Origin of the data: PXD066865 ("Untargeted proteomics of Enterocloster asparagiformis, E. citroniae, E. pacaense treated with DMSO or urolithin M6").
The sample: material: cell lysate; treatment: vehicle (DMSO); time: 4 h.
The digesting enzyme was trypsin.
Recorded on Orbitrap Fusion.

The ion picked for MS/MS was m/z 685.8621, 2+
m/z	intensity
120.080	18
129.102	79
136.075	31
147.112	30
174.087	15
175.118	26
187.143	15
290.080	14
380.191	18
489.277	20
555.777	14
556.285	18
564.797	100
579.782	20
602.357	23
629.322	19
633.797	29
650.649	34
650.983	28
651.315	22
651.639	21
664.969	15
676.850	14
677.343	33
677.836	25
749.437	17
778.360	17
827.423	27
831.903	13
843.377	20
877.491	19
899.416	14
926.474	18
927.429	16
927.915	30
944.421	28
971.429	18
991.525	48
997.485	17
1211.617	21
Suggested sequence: LEHNQFISINR
Confidence in the match: 99%
Modifications: none; Elemental formula: C60H95N19O18; Explained intensity: 37%; Bond coverage: 8 of 10; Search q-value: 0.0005; Measured neutral mass: 1369.710 Da
Identified fragments: immonium F = 120.080, y1 = 175.118, b3 = 380.191, y4 = 489.277, y9-NH3++ = 556.285, y9++ = 564.797, y5 = 602.357, y10++ = 629.322, prec-H2O++ = 676.850, prec-NH3++ = 677.343, y6 = 749.437, y7 = 877.491, y8 = 991.525